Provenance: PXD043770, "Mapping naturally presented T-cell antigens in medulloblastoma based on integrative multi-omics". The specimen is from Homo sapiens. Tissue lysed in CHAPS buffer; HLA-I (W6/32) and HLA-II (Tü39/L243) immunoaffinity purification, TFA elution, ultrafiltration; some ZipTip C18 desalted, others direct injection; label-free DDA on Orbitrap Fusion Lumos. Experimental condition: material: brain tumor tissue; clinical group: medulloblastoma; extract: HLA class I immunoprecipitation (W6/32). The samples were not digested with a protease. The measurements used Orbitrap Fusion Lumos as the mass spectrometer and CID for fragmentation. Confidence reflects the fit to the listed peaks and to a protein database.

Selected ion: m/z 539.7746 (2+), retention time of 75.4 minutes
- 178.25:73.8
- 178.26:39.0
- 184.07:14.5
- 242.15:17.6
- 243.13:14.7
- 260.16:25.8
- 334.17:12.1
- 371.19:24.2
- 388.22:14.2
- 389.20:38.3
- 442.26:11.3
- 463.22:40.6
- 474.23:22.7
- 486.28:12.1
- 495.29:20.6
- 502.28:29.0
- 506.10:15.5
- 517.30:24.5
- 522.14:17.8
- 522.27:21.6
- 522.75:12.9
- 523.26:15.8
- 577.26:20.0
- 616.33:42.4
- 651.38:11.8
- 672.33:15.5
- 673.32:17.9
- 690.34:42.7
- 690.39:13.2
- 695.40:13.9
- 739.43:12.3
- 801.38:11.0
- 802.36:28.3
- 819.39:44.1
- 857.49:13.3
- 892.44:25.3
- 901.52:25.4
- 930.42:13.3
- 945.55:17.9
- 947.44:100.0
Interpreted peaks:
260.16 y2
389.20 y3
502.28 y4
616.33 y5
892.44 y7
334.17 b3
463.22 b4
577.26 b5
690.34 b6
819.39 b7
947.44 b8
242.15 y2-H2O
243.13 y2-NH3
371.19 y3-H2O
672.33 b6-H2O
673.32 b6-NH3
801.38 b7-H2O
802.36 b7-NH3
930.42 b8-NH3
Match: SVFENLEQL - confident
PTMs: none
Calculated mass: 1077.5342 Da
Precursor error: +0.4 ppm
Matched intensity: 57%
Cleavages seen: 7 of 8
Protein's organism: Homo sapiens
Precursor neutral mass: 1077.535 Da
Residues whose order the peaks leave open: S1-V2